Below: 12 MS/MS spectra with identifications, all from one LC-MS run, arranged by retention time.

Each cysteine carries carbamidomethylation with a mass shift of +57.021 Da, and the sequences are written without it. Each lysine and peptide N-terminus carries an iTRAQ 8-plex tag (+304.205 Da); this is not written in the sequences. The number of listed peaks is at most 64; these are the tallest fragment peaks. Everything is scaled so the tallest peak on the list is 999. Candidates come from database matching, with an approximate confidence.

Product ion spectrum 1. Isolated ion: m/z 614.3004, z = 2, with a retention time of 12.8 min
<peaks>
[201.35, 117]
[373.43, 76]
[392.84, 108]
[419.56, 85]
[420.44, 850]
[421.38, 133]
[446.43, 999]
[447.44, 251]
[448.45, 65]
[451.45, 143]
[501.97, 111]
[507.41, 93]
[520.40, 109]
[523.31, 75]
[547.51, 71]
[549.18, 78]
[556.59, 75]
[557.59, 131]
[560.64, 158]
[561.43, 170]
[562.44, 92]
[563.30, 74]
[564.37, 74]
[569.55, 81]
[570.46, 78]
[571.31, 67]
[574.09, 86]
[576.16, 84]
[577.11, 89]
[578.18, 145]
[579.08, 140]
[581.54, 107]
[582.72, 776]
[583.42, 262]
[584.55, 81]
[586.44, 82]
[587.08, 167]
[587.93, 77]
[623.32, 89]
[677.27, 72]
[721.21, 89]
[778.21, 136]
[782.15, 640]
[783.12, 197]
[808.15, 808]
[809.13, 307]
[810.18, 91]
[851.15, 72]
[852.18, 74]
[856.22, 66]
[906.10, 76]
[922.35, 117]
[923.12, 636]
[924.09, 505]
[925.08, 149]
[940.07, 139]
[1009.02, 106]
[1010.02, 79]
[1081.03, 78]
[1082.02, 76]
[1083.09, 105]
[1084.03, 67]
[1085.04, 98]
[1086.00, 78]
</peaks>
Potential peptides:
1) DSCDSALR [98%]
Formula: C41[13C]7H82N15[15N]O19S | Explained intensity: 41% | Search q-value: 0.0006
Labelled peaks:
| m/z | ion |
|---|---|
| 420.44 | b(1) |
| 421.38 | b(1) iso1 |
| 446.43 | y(4) |
| 447.44 | y(4) iso1 |
| 507.41 | b(2) |
| 561.43 | y(5) |
| 721.21 | y(6) |
| 782.15 | b(4) |
| 783.12 | b(4) iso1 |
| 808.15 | y(7) |
| 809.13 | y(7) iso1 |
| 851.15 | b(5)-H2O |
| 922.35 | b(6)-H2O |

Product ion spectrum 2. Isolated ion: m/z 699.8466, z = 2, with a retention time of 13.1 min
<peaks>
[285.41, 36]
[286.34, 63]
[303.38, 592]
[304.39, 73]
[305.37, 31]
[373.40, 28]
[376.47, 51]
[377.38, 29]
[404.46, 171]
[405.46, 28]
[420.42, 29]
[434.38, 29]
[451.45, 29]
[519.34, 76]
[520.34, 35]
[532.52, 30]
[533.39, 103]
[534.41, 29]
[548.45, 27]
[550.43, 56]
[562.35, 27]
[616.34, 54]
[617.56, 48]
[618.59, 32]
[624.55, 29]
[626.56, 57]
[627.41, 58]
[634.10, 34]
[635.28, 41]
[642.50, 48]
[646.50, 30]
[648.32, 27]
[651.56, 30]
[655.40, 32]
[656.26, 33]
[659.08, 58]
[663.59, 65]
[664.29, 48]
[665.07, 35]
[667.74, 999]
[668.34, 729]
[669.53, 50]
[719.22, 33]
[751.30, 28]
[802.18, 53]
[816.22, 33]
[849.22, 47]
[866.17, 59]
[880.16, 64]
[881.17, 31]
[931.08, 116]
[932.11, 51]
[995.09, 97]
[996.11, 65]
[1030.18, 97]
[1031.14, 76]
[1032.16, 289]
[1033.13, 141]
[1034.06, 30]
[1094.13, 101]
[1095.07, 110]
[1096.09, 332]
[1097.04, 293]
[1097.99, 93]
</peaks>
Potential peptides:
1) VEM(+15.99)AETDQR [99%]
Formula: C49[13C]7H95N16[15N]O22S | Explained intensity: 21% | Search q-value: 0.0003
Labelled peaks:
| m/z | ion |
|---|---|
| 303.38 | y(2) |
| 404.46 | b(1) |
| 405.46 | b(1) iso1 |
| 519.34 | y(4) |
| 520.34 | y(4) iso1 |
| 533.39 | b(2) |
| 534.41 | b(2) iso1 |
| 648.32 | y(5) |
| 719.22 | y(6) |
| 751.30 | b(4) |
| 866.17 | y(7) |
| 995.09 | y(8) |
| 996.11 | y(8) iso1 |

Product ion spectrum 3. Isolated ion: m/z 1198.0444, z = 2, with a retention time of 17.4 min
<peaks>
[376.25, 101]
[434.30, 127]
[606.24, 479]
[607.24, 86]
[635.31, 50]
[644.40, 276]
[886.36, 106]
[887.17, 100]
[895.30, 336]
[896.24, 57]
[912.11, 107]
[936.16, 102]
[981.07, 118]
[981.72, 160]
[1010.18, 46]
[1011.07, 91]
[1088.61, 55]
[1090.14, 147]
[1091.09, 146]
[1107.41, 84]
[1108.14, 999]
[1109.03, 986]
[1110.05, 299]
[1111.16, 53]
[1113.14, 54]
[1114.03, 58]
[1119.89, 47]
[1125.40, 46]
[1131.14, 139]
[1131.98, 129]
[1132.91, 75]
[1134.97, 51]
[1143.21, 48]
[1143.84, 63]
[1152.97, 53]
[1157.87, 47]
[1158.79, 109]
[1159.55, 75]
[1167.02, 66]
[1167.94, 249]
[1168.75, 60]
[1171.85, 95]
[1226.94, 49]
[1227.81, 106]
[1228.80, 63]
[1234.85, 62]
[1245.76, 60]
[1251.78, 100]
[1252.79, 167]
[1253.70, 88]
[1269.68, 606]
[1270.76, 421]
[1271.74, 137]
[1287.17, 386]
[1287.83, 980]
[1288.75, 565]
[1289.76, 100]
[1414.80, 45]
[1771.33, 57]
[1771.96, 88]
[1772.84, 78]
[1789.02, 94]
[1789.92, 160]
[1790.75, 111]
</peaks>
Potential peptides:
1) EGDCGLGDSGPPGTSGRDNSR [90%]
Formula: C86[13C]7H151N32[15N]O39S | Explained intensity: 34% | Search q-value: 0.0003
Labelled peaks:
| m/z | ion |
|---|---|
| 376.25 | y(3) |
| 434.30 | b(1) |
| 606.24 | b(3) |
| 607.24 | b(3) iso1 |
| 635.31 | y(13)-H2O²⁺ |
| 644.40 | y(13)²⁺ |
| 895.30 | y(18)²⁺ |
| 981.72 | y(20)²⁺ |
| 1125.40 | y(11)-H2O |
| 1252.79 | b(10) |
| 1253.70 | b(10) iso1 |
| 1287.83 | y(13) |
| 1288.75 | y(13) iso1 |
| 1771.96 | y(18)-H2O |
| 1789.92 | y(18) |
| 1790.75 | y(18) iso1 |

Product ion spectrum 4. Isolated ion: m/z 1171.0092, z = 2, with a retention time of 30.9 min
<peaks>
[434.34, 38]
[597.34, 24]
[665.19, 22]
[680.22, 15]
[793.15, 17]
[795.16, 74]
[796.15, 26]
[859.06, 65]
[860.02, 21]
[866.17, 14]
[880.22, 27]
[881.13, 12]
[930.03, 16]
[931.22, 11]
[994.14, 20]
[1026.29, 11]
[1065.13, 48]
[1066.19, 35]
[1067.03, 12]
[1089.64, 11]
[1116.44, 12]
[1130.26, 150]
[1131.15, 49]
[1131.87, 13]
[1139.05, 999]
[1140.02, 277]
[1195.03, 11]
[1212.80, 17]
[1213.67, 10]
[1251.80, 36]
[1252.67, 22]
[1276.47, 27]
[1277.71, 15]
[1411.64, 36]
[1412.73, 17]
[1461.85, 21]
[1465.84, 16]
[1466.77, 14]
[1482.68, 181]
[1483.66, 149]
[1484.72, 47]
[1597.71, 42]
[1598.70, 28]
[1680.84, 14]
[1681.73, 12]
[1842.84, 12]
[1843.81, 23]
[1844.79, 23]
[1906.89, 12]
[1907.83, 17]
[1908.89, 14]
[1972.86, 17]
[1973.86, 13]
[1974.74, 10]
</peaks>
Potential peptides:
1) EYM(+15.99)DACGEANSQSFQQR [99%]
Formula: C88[13C]7H145N28[15N]O36S2 | Explained intensity: 24% | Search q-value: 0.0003
Labelled peaks:
| m/z | ion |
|---|---|
| 434.34 | b(1) |
| 597.34 | b(2) |
| 665.19 | y(5) |
| 880.22 | y(7) |
| 881.13 | y(7) iso1 |
| 1251.80 | y(11) |
| 1252.67 | y(11) iso1 |
| 1276.47 | b(8) |
| 1411.64 | y(12) |
| 1412.73 | y(12) iso1 |
| 1461.85 | b(10) |
| 1482.68 | y(13) |
| 1483.66 | y(13) iso1 |
| 1597.71 | y(14) |
| 1598.70 | y(14) iso1 |

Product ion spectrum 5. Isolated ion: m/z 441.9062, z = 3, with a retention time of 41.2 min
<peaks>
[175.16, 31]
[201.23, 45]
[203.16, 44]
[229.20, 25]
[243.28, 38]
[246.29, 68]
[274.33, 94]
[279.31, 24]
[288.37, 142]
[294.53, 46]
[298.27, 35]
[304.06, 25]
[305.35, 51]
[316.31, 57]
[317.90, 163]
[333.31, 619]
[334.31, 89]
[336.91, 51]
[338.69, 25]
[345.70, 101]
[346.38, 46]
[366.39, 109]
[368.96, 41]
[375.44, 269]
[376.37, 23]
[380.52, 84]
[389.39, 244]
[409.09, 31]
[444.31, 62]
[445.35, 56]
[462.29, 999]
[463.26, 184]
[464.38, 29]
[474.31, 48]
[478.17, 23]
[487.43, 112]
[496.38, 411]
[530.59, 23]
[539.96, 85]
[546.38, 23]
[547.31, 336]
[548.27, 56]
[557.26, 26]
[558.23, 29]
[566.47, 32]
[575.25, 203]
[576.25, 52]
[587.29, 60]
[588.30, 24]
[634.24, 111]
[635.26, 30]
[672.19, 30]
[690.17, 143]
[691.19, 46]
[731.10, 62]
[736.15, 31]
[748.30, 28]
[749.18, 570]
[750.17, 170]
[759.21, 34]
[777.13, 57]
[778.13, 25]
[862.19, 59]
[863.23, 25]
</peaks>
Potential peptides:
1) ELSDLESAR [99%]
Formula: C48[13C]7H94N15[15N]O21 | Explained intensity: 76% | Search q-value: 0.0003
Labelled peaks:
| m/z | ion |
|---|---|
| 175.16 | y(1) |
| 274.33 | b(2)²⁺ |
| 288.37 | y(5)²⁺ |
| 317.90 | b(3)²⁺ |
| 333.31 | y(3) |
| 345.70 | y(6)²⁺ |
| 366.39 | b(4)-H2O²⁺ |
| 375.44 | b(4)²⁺ |
| 389.39 | y(7)²⁺ |
| 462.29 | y(4) |
| 463.26 | y(4) iso1 |
| 487.43 | b(6)-H2O²⁺ |
| 496.38 | b(6)²⁺ |
| 539.96 | b(7)²⁺ |
| 547.31 | b(2) |
| 548.27 | b(2) iso1 |
| 575.25 | y(5) or b(8)²⁺ |
| 634.24 | b(3) |
| 635.26 | b(3) iso1 |
| 690.17 | y(6) |
| 691.19 | y(6) iso1 |
| 749.18 | b(4) |
| 750.17 | b(4) iso1 |

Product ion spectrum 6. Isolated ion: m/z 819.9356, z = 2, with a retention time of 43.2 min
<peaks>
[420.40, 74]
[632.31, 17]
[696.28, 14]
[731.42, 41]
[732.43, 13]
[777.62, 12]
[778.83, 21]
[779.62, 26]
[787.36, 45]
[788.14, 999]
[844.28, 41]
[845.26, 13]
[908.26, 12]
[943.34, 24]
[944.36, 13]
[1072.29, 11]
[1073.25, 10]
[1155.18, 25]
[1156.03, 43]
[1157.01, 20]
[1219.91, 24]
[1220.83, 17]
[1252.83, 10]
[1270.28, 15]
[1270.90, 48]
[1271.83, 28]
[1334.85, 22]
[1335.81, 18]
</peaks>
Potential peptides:
1) DM(+15.99)EVLSQEIVR [90%]
Formula: C62[13C]7H119N18[15N]O24S | Explained intensity: 13% | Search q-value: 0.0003
Labelled peaks:
| m/z | ion |
|---|---|
| 420.40 | b(1) |
| 731.42 | y(6) |
| 732.43 | y(6) iso1 |
| 844.28 | y(7) |
| 845.26 | y(7) iso1 |
| 943.34 | y(8) |
| 944.36 | y(8) iso1 |

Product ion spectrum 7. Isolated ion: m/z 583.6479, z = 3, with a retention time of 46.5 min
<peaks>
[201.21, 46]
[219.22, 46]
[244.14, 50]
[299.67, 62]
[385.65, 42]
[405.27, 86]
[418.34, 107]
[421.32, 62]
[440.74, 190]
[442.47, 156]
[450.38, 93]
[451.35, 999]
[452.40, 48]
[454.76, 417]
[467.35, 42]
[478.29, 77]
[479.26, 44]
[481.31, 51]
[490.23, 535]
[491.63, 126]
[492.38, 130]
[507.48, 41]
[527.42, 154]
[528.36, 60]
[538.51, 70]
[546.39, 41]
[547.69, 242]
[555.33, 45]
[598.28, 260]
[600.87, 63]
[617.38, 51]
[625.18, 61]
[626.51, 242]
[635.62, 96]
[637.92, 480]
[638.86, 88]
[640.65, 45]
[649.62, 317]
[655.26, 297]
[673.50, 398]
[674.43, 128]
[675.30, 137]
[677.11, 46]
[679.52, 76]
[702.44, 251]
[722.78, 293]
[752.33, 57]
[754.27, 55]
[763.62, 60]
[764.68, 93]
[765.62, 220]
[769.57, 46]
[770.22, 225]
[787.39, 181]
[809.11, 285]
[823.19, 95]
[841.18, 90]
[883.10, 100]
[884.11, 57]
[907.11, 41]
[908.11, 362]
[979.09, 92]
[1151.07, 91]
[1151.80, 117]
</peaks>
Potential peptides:
1) LM(+15.99)EDVADGFK [99%]
Formula: C63[13C]14H125N17[15N]2O24S | Explained intensity: 48% | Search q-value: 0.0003
Labelled peaks:
| m/z | ion |
|---|---|
| 299.67 | y(2)²⁺ |
| 385.65 | y(4)²⁺ |
| 405.27 | b(4)²⁺ |
| 418.34 | b(1) |
| 421.32 | y(5)²⁺ |
| 451.35 | y(1) |
| 452.40 | y(1) iso1 |
| 454.76 | b(5)²⁺ |
| 481.31 | b(6)-H2O²⁺ |
| 490.23 | b(6)²⁺ |
| 547.69 | b(7)²⁺ |
| 598.28 | y(2) |
| 640.65 | b(9)-H2O²⁺ |
| 649.62 | b(9)²⁺ |
| 655.26 | y(3) |
| 752.33 | y(4)-H2O |
| 770.22 | y(4) |
| 809.11 | b(4) |
| 841.18 | y(5) |
| 908.11 | b(5) |

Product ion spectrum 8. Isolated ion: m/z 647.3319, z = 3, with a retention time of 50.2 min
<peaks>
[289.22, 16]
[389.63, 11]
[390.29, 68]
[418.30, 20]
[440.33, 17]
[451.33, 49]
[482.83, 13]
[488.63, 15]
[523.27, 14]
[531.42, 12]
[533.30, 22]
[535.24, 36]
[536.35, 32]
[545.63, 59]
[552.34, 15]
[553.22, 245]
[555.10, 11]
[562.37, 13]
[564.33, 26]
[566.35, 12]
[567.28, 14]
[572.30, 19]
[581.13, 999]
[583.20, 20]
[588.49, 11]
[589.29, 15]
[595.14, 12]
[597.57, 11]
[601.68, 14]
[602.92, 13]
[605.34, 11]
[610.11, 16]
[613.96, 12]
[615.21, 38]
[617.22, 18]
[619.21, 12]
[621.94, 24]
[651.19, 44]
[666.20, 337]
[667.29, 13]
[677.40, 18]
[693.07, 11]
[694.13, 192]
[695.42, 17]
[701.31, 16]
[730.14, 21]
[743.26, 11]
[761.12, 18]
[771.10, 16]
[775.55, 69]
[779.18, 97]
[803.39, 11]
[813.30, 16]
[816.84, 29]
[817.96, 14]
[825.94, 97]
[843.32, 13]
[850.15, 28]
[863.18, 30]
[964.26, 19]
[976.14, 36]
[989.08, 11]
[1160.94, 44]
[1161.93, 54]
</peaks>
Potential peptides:
1) CADPDLNAILYTNR [99%]
Formula: C76[13C]7H134N23[15N]O27S | Explained intensity: 62% | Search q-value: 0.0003
Labelled peaks:
| m/z | ion |
|---|---|
| 535.24 | y(4)-H2O |
| 545.63 | b(7)²⁺ |
| 553.22 | y(4) |
| 581.13 | b(8)²⁺ |
| 651.19 | b(3) |
| 666.20 | y(5) |
| 667.29 | y(5) iso1 |
| 730.14 | b(4)-H2O |
| 779.18 | y(6) |
| 825.94 | b(12)²⁺ |
| 850.15 | y(7) |
| 863.18 | b(5) |

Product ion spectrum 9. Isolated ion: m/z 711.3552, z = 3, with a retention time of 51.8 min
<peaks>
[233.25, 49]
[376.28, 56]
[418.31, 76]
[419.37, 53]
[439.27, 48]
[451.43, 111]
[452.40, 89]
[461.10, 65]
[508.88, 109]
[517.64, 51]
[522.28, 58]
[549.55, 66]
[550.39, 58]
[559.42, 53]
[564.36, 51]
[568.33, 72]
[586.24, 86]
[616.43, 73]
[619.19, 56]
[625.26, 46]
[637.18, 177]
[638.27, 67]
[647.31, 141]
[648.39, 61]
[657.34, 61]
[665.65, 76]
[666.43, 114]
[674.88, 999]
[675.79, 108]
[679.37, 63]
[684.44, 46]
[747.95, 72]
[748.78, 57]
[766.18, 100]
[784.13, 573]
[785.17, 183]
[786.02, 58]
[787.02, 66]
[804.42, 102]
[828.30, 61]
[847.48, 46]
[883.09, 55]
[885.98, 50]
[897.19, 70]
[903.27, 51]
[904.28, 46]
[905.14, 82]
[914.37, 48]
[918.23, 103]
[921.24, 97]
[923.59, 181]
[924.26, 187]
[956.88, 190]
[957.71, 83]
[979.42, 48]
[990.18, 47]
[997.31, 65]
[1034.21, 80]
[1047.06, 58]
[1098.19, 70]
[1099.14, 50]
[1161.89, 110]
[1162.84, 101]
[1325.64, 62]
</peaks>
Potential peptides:
1) QGDTNTITNVFDTVM(+15.99)R [90%]
Formula: C82[13C]7H146N25[15N]O32S | Explained intensity: 41% | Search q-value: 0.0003
Labelled peaks:
| m/z | ion |
|---|---|
| 522.28 | y(4) |
| 549.55 | y(9)²⁺ |
| 568.33 | b(8)²⁺ |
| 619.19 | y(5)-H2O |
| 625.26 | b(9)²⁺ |
| 637.18 | y(5) |
| 638.27 | y(5) iso1 |
| 674.88 | b(10)²⁺ |
| 766.18 | y(6)-H2O |
| 784.13 | y(6) |
| 785.17 | y(6) iso1 |
| 903.27 | b(6)-H2O |
| 921.24 | b(6) |
| 997.31 | y(8) |
| 1034.21 | b(7) |

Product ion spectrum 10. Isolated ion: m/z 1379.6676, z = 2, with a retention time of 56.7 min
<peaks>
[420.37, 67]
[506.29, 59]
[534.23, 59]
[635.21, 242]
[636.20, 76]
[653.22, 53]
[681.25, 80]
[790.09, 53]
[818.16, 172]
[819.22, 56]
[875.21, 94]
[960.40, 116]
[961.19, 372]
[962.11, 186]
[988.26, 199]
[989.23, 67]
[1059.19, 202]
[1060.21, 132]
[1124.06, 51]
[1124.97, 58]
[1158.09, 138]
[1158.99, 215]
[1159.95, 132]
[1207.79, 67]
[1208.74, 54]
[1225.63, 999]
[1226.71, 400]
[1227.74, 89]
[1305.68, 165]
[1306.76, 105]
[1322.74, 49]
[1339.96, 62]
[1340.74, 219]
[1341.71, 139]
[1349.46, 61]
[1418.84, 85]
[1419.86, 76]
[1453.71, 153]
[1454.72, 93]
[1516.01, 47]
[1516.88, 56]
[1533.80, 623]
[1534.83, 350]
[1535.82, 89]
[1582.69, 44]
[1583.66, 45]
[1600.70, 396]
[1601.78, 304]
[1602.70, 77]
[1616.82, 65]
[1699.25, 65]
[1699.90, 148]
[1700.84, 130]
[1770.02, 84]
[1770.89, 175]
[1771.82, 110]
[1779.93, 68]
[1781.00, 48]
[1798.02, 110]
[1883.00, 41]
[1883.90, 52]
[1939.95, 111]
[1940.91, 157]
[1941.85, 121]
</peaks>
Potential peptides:
1) DNFHGLAVFLDTYPNDETTER [99%]
Formula: C115[13C]7H180N31[15N]O41 | Explained intensity: 78% | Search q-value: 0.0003
Labelled peaks:
| m/z | ion |
|---|---|
| 420.37 | b(1) |
| 534.23 | b(2) |
| 635.21 | y(5) |
| 636.20 | y(5) iso1 |
| 653.22 | a(3) |
| 681.25 | b(3) |
| 818.16 | b(4) or b(12)²⁺ |
| 875.21 | b(5) |
| 960.40 | a(6) |
| 961.19 | y(8) |
| 962.11 | y(8) iso1 |
| 988.26 | b(6) |
| 989.23 | b(6) iso1 |
| 1225.63 | y(10) |
| 1226.71 | y(10) iso1 |
| 1305.68 | b(9) |
| 1306.76 | b(9) iso1 |
| 1322.74 | y(11)-H2O |
| 1340.74 | y(11) |
| 1341.71 | y(11) iso1 |
| 1418.84 | b(10) |
| 1419.86 | b(10) iso1 |
| 1453.71 | y(12) |
| 1454.72 | y(12) iso1 |
| 1516.88 | b(11)-NH3 |
| 1533.80 | b(11) |
| 1534.83 | b(11) iso1 |
| 1582.69 | y(13)-H2O |
| 1600.70 | y(13) |
| 1601.78 | y(13) iso1 |
| 1616.82 | b(12)-H2O |
| 1699.90 | y(14) |
| 1700.84 | y(14) iso1 |
| 1770.89 | y(15) |
| 1771.82 | y(15) iso1 |
| 1779.93 | b(13)-H2O |
| 1798.02 | b(13) |
| 1883.90 | y(16) |
| 1940.91 | y(17) |
| 1941.85 | y(17) iso1 |

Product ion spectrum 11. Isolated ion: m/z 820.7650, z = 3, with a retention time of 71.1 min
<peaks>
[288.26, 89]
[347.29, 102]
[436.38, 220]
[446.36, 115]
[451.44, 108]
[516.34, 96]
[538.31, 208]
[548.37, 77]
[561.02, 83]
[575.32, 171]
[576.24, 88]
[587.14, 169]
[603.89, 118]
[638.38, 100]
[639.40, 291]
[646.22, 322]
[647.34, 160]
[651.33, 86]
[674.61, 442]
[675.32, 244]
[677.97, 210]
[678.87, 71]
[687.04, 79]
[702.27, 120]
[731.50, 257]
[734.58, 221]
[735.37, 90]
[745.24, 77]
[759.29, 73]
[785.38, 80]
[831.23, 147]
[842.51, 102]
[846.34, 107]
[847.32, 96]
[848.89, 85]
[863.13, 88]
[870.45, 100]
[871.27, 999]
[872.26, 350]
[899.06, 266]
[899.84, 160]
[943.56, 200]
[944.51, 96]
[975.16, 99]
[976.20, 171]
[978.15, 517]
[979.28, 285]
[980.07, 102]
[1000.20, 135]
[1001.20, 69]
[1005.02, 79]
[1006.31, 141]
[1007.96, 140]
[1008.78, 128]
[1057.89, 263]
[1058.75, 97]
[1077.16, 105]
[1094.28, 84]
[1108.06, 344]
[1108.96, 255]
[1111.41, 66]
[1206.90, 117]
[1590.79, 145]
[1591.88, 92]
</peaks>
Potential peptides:
1) TVEEVYM(+15.99)LSIESLAEVTAR [90%]
Formula: C100[13C]7H178N25[15N]O37S | Explained intensity: 33% | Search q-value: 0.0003
Labelled peaks:
| m/z | ion |
|---|---|
| 288.26 | y(5)²⁺ |
| 347.29 | y(3) |
| 446.36 | y(4) |
| 575.32 | y(5) |
| 646.22 | y(6) |
| 647.34 | y(6) iso1 |
| 677.97 | b(9)-H2O²⁺ |
| 687.04 | b(9)²⁺ |
| 734.58 | b(10)-H2O²⁺ |
| 745.24 | b(4)-H2O |
| 759.29 | y(7) |
| 842.51 | b(12)-H2O²⁺ |
| 846.34 | y(8) |
| 899.06 | b(13)-H2O²⁺ |
| 943.56 | b(14)²⁺ |
| 978.15 | y(17)²⁺ |
| 1007.96 | b(15)²⁺ |
| 1057.89 | b(16)²⁺ |
| 1108.06 | b(17)²⁺ |

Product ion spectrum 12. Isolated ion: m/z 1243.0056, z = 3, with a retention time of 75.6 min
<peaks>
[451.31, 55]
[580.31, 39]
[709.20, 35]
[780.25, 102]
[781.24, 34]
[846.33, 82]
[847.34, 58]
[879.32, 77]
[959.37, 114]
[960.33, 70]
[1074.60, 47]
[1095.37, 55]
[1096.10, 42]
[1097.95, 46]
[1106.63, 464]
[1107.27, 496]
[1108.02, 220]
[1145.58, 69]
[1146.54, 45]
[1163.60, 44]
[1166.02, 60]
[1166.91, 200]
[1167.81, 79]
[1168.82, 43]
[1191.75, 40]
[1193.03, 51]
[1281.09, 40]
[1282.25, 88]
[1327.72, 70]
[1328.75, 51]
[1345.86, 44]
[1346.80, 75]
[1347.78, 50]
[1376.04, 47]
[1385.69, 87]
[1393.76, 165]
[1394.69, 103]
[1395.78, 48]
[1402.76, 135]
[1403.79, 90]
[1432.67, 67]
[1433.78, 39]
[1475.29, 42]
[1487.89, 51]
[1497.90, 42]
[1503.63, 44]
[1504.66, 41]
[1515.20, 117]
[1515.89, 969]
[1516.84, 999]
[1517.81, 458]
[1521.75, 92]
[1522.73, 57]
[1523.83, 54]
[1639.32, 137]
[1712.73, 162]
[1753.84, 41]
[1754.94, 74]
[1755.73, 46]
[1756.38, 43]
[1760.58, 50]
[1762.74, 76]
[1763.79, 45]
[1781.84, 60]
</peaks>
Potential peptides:
1) LISEVIGESLGIPM(+15.99)SVLM(+15.99)GANIASEVAEEK [99%]
Formula: C148[13C]14H276N38[15N]2O54S2 | Explained intensity: 59% | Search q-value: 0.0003
Labelled peaks:
| m/z | ion |
|---|---|
| 451.31 | y(1) |
| 580.31 | y(2) |
| 709.20 | y(3) |
| 780.25 | y(4) |
| 781.24 | y(4) iso1 |
| 846.33 | b(5) |
| 847.34 | b(5) iso1 |
| 879.32 | y(5) |
| 959.37 | b(6) |
| 960.33 | b(6) iso1 |
| 1106.63 | y(18)²⁺ |
| 1145.58 | b(8) |
| 1146.54 | b(8) iso1 |
| 1191.75 | y(20)²⁺ |
| 1281.09 | b(22)²⁺ |
| 1327.72 | b(10)-H2O |
| 1328.75 | b(10)-H2O iso1 |
| 1345.86 | b(10) |
| 1385.69 | b(11)-NH3 |
| 1393.76 | y(10) |
| 1394.69 | y(10) iso1 |
| 1402.76 | b(11) |
| 1403.79 | b(11) iso1 |
| 1487.89 | a(12) |
| 1497.90 | b(12)-H2O |
| 1515.89 | b(12) |
| 1516.84 | b(12) iso1 |
| 1521.75 | y(12) |
| 1522.73 | y(12) iso1 |
| 1639.32 | b(29)²⁺ |
| 1781.84 | y(14) |

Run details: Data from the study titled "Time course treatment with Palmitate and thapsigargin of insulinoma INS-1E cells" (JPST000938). organism=Rattus rattus. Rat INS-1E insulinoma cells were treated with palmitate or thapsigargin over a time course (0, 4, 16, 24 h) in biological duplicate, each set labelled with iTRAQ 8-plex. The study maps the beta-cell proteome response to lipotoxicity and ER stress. Sample conditions: material: INS-1E insulinoma cells; strain: INS-1E. The proteins were cleaved with trypsin. Instrument = LTQ Orbitrap Velos; fragmentation = CID. Low-resolution MS/MS; allow 0.5 m/z on fragment masses.